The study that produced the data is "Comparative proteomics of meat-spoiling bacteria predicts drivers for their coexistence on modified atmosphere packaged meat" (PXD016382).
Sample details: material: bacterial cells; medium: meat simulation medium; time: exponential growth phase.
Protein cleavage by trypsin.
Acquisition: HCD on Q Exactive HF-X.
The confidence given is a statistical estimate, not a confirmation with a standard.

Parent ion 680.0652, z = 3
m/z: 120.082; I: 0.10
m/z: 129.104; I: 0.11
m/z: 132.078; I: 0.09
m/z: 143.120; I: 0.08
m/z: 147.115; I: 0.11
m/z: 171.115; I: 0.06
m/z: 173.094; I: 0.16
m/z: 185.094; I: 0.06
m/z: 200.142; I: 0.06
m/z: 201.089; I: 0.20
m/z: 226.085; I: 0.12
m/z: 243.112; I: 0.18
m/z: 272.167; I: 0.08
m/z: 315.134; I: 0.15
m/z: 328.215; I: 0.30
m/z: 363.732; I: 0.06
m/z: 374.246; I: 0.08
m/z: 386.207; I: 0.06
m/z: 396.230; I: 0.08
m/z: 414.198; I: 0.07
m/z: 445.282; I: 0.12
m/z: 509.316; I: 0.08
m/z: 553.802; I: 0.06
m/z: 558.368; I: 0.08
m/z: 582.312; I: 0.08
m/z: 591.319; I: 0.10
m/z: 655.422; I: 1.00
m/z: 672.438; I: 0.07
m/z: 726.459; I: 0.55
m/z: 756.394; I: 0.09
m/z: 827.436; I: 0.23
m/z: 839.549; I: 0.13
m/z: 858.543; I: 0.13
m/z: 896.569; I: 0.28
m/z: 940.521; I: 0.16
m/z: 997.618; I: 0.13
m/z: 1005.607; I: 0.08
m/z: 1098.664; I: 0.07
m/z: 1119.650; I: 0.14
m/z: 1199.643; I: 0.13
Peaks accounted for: y1-H2O = 129.104; VA-CO internal = 143.120; y1 = 147.115; VA internal = 171.115; a2 = 173.094; b2 = 201.089; b3 = 315.134; y6++ = 328.215; y7++ = 363.732; y3 = 374.246; PLAN internal = 396.230; y4 = 445.282; PLANL internal = 509.316; y5 = 558.368; b12-H2O++ = 591.319; y6 = 655.422; y7 = 726.459; b7 = 756.394; b8 = 827.436; y8 = 839.549; y9 = 896.569; b9 = 940.521; y10 = 997.618; y11 = 1098.664; b12 = 1199.643
Candidate: AENVDKVAITTGIAPLANLK
How sure: 99%
Monoisotopic mass: 2037.1470 Da
Bonds covered: 14 of 19
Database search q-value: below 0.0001
Protein match: 23S rRNA (Uracil(1939)-C(5))-methyltransferase RlmD (rlmD, A0AB35G1W6)
Species: Leuconostoc gelidum